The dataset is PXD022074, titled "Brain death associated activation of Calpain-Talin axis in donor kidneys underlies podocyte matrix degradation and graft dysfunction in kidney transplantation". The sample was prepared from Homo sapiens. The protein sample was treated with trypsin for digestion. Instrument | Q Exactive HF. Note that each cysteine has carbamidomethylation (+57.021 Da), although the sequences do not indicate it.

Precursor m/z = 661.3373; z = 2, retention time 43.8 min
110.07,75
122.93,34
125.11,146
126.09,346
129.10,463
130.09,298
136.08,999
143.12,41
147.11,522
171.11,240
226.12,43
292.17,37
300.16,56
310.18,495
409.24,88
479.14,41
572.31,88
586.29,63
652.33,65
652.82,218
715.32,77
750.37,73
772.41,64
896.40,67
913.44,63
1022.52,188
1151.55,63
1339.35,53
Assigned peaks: y_1 = 147.11, y_2 = 310.18, y_3 = 409.24, y_4 = 572.31, y_6 = 772.41, y_8 = 1022.52, y_9 = 1151.55, b_1 = 171.11, b_2 = 300.16, b_6 = 750.37, b_7 = 913.44, y_1-H2O = 129.10, y_1-NH3 = 130.09, y_2-H2O = 292.17, b_7-NH3 = 896.40, a_1 = 143.12, precursor-H2O^2 = 652.33, precursor-NH3^2 = 652.82, immonium Y = 136.08
Proposed sequence: (ac)-KESYSIYVYK, 0.90
Mods: acetylation on the N-terminus | Precursor error: -0.1 ppm | Matched intensity: 82% | Bonds covered: 7 of 9 | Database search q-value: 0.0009 | Order not shown by the fragments: S3-Y4, S5-I6